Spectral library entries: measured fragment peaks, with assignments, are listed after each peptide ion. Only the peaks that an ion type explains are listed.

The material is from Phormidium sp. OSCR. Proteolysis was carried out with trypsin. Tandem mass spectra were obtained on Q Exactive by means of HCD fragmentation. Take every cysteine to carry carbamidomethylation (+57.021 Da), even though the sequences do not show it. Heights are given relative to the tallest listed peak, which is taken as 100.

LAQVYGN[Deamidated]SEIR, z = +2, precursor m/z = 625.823
101.071,79.98 "Imm-Q"
102.055,8.47 "Imm-E"
136.076,67.53 "Imm-Y"
157.134,22.20 "a2"
175.119,54.00 "y1"
185.128,31.74 "b2"
200.102,15.08 "internal AQ"
200.139,49.12 "internal QV-CO"
228.134,19.85 "internal QV"
288.202,17.29 "y2"
299.171,9.00 "internal AQV"
313.186,67.29 "b3"
504.277,52.54 "y4"
524.755,17.13 "y9-H2O(2+)"
619.307,16.49 "y5"
676.326,62.21 "y6"
839.388,100.00 "y7"
938.449,37.28 "y8"
Reliability: very strong, 99%

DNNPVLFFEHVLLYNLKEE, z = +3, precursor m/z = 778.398
169.132,36.62 "internal PV-CO"
197.127,27.93 "internal PV"
202.082,15.99 "a2"
212.066,34.94 "b2-H2O"
213.049,25.34 "b2-NH3"
228.133,18.14 "internal NL"
230.075,100.00 "b2"
259.091,26.73 "y2-H2O"
310.210,17.49 "internal PVL"
327.092,27.71 "b3-NH3"
344.116,27.95 "b3"
391.195,14.81 "internal LYN"
405.194,45.85 "y3"
632.316,25.39 "y5"
795.386,37.65 "y6"
840.932,14.87 "y13(2+)"
897.476,20.28 "y14(2+)"
908.459,18.73 "y7"
995.523,20.58 "y16(2+)"
1021.550,25.66 "y8"
Reliability: very strong, 99%

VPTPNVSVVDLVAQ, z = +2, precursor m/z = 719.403
101.071,5.39 "Imm-Q"
130.049,50.39 "y1-NH3"
147.076,99.22 "y1"
171.112,3.83 "internal VA"
200.102,6.63 "y2-H2O"
201.086,31.08 "y2-NH3"
212.102,4.75 "internal PN"
215.102,14.23 "internal VD"
218.113,100.00 "y2"
311.170,10.69 "internal PNV"
317.180,4.47 "y3"
328.185,4.25 "internal VDL"
401.202,5.10 "internal SVVD"
497.270,3.52 "internal PNVSV"
509.270,15.41 "b5"
608.338,10.58 "b6"
677.360,7.50 "b7-H2O"
695.371,8.62 "b7"
776.425,5.45 "b8-H2O"
794.437,24.41 "b8"
893.506,7.38 "b9"
1008.532,65.87 "b10"
1093.620,4.12 "a11"
1103.603,6.48 "b11-H2O"
1121.615,26.56 "b11"
1220.691,4.55 "b12"
Reliability: very strong, 98%